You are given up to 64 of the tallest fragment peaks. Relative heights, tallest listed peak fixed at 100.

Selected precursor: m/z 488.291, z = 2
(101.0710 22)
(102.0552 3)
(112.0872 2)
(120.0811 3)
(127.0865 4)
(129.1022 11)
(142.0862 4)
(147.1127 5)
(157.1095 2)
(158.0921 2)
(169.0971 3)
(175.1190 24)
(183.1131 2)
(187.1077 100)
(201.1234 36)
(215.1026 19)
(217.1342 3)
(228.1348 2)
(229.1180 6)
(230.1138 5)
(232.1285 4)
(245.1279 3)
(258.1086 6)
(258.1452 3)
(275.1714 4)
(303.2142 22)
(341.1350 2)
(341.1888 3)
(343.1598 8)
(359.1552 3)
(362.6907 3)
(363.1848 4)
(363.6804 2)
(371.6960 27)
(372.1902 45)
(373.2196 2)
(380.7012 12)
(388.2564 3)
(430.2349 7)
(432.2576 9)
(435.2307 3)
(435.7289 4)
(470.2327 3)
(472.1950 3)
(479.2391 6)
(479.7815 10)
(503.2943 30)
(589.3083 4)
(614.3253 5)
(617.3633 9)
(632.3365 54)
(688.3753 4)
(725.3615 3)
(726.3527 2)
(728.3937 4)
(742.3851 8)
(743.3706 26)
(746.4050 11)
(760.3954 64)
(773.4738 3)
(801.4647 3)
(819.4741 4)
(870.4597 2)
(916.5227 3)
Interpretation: RFVGEVIR
Posterior probability: 0.55
Other contenders: another sequence or form (confidence 0.45)
Ions assigned:
(101.0710 22) (n/a)
(102.0552 3) (imm(E))
(112.0872 2) (imm(R-NH3))
(120.0811 3) (imm(F))
(127.0865 4) (n/a)
(129.1022 11) (n/a)
(142.0862 4) (n/a)
(147.1127 5) (n/a)
(157.1095 2) (y1-H2O+)
(158.0921 2) (y1-NH3+)
(169.0971 3) (n/a)
(175.1190 24) (y1+)
(183.1131 2) (n/a)
(187.1077 100) (n/a)
(201.1234 36) (n/a)
(215.1026 19) (n/a)
(217.1342 3) (n/a)
(228.1348 2) (n/a)
(229.1180 6) (n/a)
(230.1138 5) (n/a)
(232.1285 4) (n/a)
(245.1279 3) (n/a)
(258.1086 6) (n/a)
(258.1452 3) (n/a)
(275.1714 4) (n/a)
(303.2142 22) (n/a)
(341.1350 2) (n/a)
(341.1888 3) (n/a)
(343.1598 8) (n/a)
(359.1552 3) (n/a)
(362.6907 3) (n/a)
(363.1848 4) (n/a)
(363.6804 2) (n/a)
(371.6960 27) (n/a)
(372.1902 45) (n/a)
(373.2196 2) (n/a)
(380.7012 12) (n/a)
(388.2564 3) (n/a)
(430.2349 7) (n/a)
(432.2576 9) (n/a)
(435.2307 3) (n/a)
(435.7289 4) (n/a)
(470.2327 3) (n/a)
(472.1950 3) (n/a)
(479.2391 6) (n/a)
(479.7815 10) (precursor-NH3++)
(503.2943 30) (n/a)
(589.3083 4) (b5+)
(614.3253 5) (n/a)
(617.3633 9) (n/a)
(632.3365 54) (n/a)
(688.3753 4) (b6+)
(725.3615 3) (n/a)
(726.3527 2) (n/a)
(728.3937 4) (n/a)
(742.3851 8) (n/a)
(743.3706 26) (n/a)
(746.4050 11) (n/a)
(760.3954 64) (n/a)
(773.4738 3) (n/a)
(801.4647 3) (b7+)
(819.4741 4) (y7+)
(870.4597 2) (n/a)
(916.5227 3) (n/a)

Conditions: The sample comes from Akkermansia muciniphila ATCC BAA-835. Recorded for this sample: strain: MucT (ATCC BAA-835); material: cells; medium: basal medium; treatment: vehicle control; time: 12 h. The enzyme used for digestion was trypsin. Instrument: Orbitrap Exploris 480, HCD.